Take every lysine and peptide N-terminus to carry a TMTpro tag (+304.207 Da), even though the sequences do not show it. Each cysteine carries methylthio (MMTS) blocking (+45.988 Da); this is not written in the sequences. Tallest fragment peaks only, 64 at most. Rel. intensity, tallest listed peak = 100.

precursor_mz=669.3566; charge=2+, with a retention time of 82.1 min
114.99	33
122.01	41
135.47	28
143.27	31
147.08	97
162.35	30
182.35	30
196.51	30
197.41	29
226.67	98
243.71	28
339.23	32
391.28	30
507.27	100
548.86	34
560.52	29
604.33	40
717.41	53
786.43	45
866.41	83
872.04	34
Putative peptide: SDPLCVLLQ (0.99)
PTMs: only the fixed ones | Molecular formula: C52[13C]7H101N11[15N]2O17S2 | Theoretical neutral mass: 1336.7055 Da | Precursor mass error: -5.1 ppm | Bonds covered: 5 of 8
What each peak is: {"y1": 147.08, "b2": 507.27, "b3": 604.33, "b4": 717.41, "b5": 866.41}

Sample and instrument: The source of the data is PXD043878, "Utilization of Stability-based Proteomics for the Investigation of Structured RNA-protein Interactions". Taxonomy: Homo sapiens. Protein digestion was performed with trypsin. Which instrument and fragmentation? Orbitrap Exploris 480 and HCD.